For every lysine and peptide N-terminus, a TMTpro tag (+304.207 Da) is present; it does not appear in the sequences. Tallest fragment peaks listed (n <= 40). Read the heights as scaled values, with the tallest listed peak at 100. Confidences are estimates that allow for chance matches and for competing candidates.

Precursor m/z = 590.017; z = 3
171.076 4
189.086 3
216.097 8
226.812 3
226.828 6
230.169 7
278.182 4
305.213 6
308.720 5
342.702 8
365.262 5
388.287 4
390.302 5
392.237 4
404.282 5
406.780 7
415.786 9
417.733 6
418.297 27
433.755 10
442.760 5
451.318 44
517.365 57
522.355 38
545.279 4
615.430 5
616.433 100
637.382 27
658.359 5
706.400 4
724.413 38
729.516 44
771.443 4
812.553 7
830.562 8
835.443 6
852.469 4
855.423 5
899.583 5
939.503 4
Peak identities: y5 = 545.279, y6 +L = 658.359, y7 +I = 771.443, b1 +I = 418.297, b2^2 +H = 278.182, b3^2 +E = 342.702, b4^2 +V = 392.237, b5^2 +T = 442.760, b5-H2O^2 = 433.755, a1 = 390.302, tag ion = 305.213
Peptide matches:
1. IHEVTLILANGQR - 90%
Modifications: only the fixed ones
Matched intensity: 15%
Bonds covered: 8 of 12
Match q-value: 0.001
From protein: Bdellovibrio beta-sandwich domain-containing protein (Bd1045, Q6MP23)
Protein's organism: Bdellovibrio bacteriovorus

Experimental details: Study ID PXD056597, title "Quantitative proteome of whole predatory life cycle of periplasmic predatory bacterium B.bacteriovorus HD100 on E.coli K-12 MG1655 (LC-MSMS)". The sample comes from Bdellovibrio bacteriovorus HD100. Protease: trypsin. Instrument for these spectra: Orbitrap Fusion Lumos.